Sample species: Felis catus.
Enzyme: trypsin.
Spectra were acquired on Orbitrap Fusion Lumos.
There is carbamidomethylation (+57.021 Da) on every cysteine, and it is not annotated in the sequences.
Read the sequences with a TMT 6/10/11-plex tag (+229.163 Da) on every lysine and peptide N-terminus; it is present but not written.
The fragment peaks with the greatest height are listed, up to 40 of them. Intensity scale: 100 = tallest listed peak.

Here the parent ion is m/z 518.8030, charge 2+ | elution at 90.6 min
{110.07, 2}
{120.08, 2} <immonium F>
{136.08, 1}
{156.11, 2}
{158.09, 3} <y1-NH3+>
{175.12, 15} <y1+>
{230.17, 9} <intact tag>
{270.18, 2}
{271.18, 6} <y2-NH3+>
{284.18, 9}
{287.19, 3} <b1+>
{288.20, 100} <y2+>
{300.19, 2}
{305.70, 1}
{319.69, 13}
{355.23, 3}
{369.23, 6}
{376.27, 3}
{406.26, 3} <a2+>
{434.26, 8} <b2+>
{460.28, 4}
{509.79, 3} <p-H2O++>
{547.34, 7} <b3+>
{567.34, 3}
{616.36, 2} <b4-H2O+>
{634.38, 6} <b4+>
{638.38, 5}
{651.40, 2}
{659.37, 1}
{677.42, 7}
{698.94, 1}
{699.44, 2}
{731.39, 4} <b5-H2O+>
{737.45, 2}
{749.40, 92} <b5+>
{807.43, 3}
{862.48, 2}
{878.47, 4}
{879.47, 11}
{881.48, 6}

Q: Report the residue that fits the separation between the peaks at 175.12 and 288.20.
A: The gap is 113.08, which matches leucine or isoleucine (L/I), residue mass 113.08.

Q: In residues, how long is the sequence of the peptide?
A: 7 residues long.

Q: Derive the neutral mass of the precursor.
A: The calculation (m/z − 1.00728) × 2 returns 1035.591 Da.

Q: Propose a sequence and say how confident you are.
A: GFLSDLR, 99%

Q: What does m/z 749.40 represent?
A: m/z 749.40 is assigned as b5+, that is, the first 5 residues (GFLSD), charge 1+.

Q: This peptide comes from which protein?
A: NIF3-like protein 1 (NIF3L1, A0ABI7ZZB8), residues 344 to 350.